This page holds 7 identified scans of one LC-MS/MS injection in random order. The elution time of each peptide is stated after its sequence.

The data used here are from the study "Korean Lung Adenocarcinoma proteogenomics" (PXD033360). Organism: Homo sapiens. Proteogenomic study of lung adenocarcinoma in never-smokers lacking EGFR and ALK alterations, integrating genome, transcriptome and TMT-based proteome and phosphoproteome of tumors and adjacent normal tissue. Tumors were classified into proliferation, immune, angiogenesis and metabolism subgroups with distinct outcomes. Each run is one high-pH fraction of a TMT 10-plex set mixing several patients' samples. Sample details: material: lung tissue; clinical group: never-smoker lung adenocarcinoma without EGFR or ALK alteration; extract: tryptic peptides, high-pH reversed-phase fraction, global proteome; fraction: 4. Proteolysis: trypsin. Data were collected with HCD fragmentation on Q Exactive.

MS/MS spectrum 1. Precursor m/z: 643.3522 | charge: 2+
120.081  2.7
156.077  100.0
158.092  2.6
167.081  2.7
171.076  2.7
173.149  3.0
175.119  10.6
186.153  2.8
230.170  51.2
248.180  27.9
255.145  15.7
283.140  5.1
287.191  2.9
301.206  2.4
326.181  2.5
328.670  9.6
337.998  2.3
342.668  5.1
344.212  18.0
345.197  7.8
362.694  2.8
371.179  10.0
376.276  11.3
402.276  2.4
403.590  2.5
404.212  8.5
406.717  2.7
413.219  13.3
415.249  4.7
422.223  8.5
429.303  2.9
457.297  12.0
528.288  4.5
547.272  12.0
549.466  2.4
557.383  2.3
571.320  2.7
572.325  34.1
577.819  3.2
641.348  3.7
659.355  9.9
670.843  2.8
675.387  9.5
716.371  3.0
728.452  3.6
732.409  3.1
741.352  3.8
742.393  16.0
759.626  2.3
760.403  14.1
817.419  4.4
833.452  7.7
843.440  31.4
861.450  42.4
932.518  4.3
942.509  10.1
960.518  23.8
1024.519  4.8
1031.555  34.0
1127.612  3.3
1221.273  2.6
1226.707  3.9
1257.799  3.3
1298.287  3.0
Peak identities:
* 156.08 = y1
* 255.15 = y2
* 326.18 = y3
* 344.21 = b1
* 457.30 = b2
* 572.33 = b3
* 659.36 = b4
* 760.40 = b5
* 861.45 = b6
* 960.52 = b7
* 1031.56 = b8
* 641.35 = b4-H2O
* 742.39 = b5-H2O
* 843.44 = b6-H2O
* 942.51 = b7-H2O
* 429.30 = a2
* 732.41 = a5
* 833.45 = a6
* 932.52 = a7
* 230.17 = tag ion
Possible identities:
- (tmt)-NLDSTTVAVH: high, 99%
Eluted at 104.4 min

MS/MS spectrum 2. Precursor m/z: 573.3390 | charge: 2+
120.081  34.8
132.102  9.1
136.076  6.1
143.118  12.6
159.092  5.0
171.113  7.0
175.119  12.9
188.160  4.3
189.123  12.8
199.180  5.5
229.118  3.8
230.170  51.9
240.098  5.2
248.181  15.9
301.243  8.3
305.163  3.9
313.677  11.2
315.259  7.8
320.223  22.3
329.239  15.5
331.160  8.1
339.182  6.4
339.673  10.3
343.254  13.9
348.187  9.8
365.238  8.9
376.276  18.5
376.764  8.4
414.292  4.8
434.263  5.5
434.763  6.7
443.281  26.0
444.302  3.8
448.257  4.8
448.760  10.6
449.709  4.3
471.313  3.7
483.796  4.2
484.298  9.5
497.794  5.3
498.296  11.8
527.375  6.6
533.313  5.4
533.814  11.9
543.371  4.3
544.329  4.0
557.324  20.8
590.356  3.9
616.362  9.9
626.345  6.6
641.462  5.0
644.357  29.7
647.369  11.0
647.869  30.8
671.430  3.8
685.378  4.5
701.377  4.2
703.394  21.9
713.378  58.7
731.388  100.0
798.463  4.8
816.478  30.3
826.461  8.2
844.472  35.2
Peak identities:
* 132.10 = y1
* 189.12 = y2
* 703.39 = y7
* 329.24 = b1
* 443.28 = b2
* 557.32 = b3
* 644.36 = b4
* 731.39 = b5
* 844.47 = b6
* 171.11 = y2-H2O
* 626.35 = b4-H2O
* 713.38 = b5-H2O
* 826.46 = b6-H2O
* 301.24 = a1
* 616.36 = a4
* 816.48 = a6
* 230.17 = tag ion
Possible identities:
- (tmt)-VNNSSLIGL: high, 99%
Eluted at 160.6 min

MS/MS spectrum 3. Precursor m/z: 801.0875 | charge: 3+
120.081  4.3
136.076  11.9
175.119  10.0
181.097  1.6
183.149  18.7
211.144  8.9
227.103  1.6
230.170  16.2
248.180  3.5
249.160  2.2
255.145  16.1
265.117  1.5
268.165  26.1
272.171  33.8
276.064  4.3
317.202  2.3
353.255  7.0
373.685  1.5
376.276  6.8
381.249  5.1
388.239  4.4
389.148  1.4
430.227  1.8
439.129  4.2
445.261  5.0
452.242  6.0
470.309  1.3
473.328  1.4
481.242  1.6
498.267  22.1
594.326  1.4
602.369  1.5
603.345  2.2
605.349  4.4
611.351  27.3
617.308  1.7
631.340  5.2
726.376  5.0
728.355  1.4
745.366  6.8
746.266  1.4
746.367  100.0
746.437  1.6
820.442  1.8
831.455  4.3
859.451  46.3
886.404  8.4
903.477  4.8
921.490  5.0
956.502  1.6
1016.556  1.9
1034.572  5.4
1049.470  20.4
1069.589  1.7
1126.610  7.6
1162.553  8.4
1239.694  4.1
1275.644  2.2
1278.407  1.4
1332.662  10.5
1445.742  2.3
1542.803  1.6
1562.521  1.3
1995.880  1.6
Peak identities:
* 175.12 = y1
* 272.17 = y2
* 498.27 = y4
* 611.35 = y5
* 726.38 = y6
* 886.40 = y7
* 1049.47 = y8
* 1162.55 = y9
* 1275.64 = y10
* 1332.66 = y11
* 1445.74 = y12
* 1542.80 = y13
* 317.20 = b1
* 388.24 = b2
* 445.26 = b3
* 631.34 = b4
* 746.37 = b5
* 859.45 = b6
* 956.50 = b7
* 1069.59 = b8
* 1126.61 = b9
* 1239.69 = b10
* 255.15 = y2-NH3
* 481.24 = y4-NH3
* 594.33 = y5-NH3
* 728.36 = b5-H2O
* 603.35 = a4
* 831.46 = a6
* 183.15 = int. IP-CO
* 211.14 = int. IP
* 227.10 = int. PE
* 268.17 = int. PIG
* 276.06 = int. C(cam)D
* 381.25 = int. IPIG
* 389.15 = int. C(cam)DL
* 439.13 = int. YC(cam)D
* 136.08 = imm(Y)
* 230.17 = tag ion
Possible identities:
- (tmt)-SAGWN(deam)IPIGLLYC(cam)DLPEPR: high, 99%
Eluted at 178.9 min

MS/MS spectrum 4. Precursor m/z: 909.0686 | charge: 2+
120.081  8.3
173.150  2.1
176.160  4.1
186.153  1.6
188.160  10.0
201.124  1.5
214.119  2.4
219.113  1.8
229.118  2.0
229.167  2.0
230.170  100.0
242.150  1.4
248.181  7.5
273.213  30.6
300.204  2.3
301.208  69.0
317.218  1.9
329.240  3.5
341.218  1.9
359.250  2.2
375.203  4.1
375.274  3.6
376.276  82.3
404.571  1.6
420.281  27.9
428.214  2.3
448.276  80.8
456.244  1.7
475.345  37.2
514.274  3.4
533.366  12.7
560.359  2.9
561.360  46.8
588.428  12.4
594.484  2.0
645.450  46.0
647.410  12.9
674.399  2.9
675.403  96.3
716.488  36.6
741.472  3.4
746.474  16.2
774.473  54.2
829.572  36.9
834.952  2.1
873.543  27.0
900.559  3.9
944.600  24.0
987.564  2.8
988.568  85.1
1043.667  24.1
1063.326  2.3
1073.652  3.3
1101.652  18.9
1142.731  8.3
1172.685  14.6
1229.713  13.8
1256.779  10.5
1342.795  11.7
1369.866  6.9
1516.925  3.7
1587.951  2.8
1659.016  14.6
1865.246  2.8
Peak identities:
* 376.28 = y1
* 475.35 = y2
* 588.43 = y3
* 645.45 = y4
* 716.49 = y5
* 829.57 = y6
* 944.60 = y7
* 1043.67 = y8
* 1142.73 = y9
* 1256.78 = y10
* 1369.87 = y11
* 1516.93 = y12
* 301.21 = b1
* 448.28 = b2
* 561.36 = b3
* 675.40 = b4
* 774.47 = b5
* 873.54 = b6
* 988.57 = b7
* 1101.65 = b8
* 1172.69 = b9
* 1229.71 = b10
* 1342.80 = b11
* 359.25 = y1-NH3
* 273.21 = a1
* 420.28 = a2
* 533.37 = a3
* 647.41 = a4
* 746.47 = a5
* 1073.65 = a8
* 900.56 = prec-NH3++
* 201.12 = int. DI-CO
* 214.12 = int. NV
* 229.12 = int. DI
* 242.15 = int. IAG
* 341.22 = int. AGLV
* 375.20 = int. FLN
* 428.21 = int. NVVD
* 120.08 = imm(F)
* 230.17 = tag ion
Possible identities:
- (tmt)-AFLNVVDIAGLVK(tmt): high, 99%
Eluted at 177.8 min

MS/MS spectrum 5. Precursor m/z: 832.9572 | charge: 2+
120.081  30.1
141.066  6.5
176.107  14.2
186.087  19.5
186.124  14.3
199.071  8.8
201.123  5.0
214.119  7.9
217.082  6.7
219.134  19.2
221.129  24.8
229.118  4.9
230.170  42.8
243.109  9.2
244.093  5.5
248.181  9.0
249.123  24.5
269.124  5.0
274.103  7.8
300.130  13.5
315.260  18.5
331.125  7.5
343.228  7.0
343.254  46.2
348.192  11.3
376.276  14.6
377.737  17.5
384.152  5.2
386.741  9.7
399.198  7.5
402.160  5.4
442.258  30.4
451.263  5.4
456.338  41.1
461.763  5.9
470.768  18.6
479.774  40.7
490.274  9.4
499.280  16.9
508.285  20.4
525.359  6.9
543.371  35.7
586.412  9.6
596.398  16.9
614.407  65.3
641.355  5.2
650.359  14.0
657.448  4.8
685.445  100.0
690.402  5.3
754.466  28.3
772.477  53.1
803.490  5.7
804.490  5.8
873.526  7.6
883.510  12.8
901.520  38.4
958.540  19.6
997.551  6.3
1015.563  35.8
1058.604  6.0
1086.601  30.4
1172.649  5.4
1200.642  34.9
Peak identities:
* 219.13 = y2
* 343.25 = b1
* 456.34 = b2
* 543.37 = b3
* 614.41 = b4
* 685.45 = b5
* 772.48 = b6
* 901.52 = b7
* 958.54 = b8
* 1015.56 = b9
* 1086.60 = b10
* 1200.64 = b11
* 201.12 = y2-H2O
* 348.19 = y3-H2O
* 525.36 = b3-H2O
* 596.40 = b4-H2O
* 754.47 = b6-H2O
* 883.51 = b7-H2O
* 997.55 = b9-H2O
* 315.26 = a1
* 586.41 = a4
* 657.45 = a5
* 873.53 = a7
* 1058.60 = a10
* 1172.65 = a11
* 186.09 = int. AN
* 186.12 = int. NV-CO
* 199.07 = int. SE-H2O
* 214.12 = int. NV
* 217.08 = int. SE
* 221.13 = int. FT-CO
* 243.11 = int. GAN
* 244.09 = int. EGG
* 249.12 = int. FT
* 274.10 = int. SEG
* 300.13 = int. GGAN
* 331.13 = int. SEGG
* 120.08 = imm(F)
* 230.17 = tag ion
Possible identities:
- (tmt)-IISAASEGGANVFTV: high, 99%
Eluted at 171.4 min

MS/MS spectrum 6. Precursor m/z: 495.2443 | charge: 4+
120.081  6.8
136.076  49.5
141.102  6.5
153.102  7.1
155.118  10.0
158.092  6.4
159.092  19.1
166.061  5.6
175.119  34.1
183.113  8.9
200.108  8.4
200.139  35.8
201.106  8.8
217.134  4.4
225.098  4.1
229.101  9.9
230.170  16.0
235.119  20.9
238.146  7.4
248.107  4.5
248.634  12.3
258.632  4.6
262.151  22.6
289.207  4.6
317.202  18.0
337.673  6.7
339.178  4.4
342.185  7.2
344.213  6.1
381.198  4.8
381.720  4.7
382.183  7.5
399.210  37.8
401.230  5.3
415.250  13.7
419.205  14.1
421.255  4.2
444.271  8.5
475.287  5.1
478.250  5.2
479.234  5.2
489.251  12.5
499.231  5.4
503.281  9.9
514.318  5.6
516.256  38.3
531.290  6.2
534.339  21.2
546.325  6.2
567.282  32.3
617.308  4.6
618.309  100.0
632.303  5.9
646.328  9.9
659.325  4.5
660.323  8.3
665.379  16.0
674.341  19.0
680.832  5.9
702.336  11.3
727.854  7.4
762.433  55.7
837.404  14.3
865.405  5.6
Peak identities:
* 175.12 = y1
* 262.15 = y2
* 399.21 = y3
* 200.11 = y3++
* 248.63 = y4++
* 659.33 = y5
* 632.30 = y9++
* 680.83 = y10++
* 317.20 = b1
* 503.28 = b2
* 618.31 = b3
* 567.28 = b7++
* 660.32 = b8++
* 158.09 = y1-NH3
* 381.20 = y3-H2O
* 382.18 = y3-NH3
* 478.25 = y4-H2O
* 479.23 = y4-NH3
* 289.21 = a1
* 475.29 = a2
* 225.10 = int. HS
* 235.12 = int. PH
* 401.23 = int. PFR
* 419.21 = int. FRD
* 516.26 = int. DPFR
* 702.34 = int. PFRDW
* 865.41 = int. PFRDWY
* 120.08 = imm(F)
* 136.08 = imm(Y)
* 159.09 = imm(W)
* 230.17 = tag ion
Possible identities:
- (tmt)-SWDPFRDWYPHSR: high, 99%
Eluted at 150.9 min

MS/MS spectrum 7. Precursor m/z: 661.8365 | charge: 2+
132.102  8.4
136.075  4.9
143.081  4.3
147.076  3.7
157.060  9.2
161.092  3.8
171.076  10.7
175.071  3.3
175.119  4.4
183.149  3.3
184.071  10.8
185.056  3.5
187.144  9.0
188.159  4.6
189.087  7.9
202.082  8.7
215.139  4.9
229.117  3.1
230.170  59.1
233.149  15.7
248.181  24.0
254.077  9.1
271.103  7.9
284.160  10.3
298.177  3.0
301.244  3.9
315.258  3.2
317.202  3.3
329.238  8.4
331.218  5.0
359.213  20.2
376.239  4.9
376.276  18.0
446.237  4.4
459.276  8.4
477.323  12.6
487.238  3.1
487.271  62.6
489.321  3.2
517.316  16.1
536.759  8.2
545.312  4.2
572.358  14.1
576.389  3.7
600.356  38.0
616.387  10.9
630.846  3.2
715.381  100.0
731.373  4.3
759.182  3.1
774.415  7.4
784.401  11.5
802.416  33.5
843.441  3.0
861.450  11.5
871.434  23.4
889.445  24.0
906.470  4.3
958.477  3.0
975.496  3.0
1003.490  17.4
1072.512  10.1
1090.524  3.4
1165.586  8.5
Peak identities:
* 132.10 = y1
* 233.15 = y2
* 359.21 = b1
* 487.27 = b2
* 600.36 = b3
* 715.38 = b4
* 802.42 = b5
* 889.45 = b6
* 1003.49 = b7
* 1090.52 = b8
* 215.14 = y2-H2O
* 784.40 = b5-H2O
* 871.43 = b6-H2O
* 1072.51 = b8-H2O
* 331.22 = a1
* 459.28 = a2
* 572.36 = a3
* 774.42 = a5
* 861.45 = a6
* 975.50 = a7
* 147.08 = int. SS-CO
* 157.06 = int. SS-H2O
* 161.09 = int. ST-CO
* 171.08 = int. ST-H2O
* 175.07 = int. SS
* 184.07 = int. SN-H2O
* 189.09 = int. ST
* 202.08 = int. SN
* 229.12 = int. LD
* 230.17 = tag ion
Possible identities:
- (tmt)-EQLDSSNSTI: high, 99%
Eluted at 118.8 min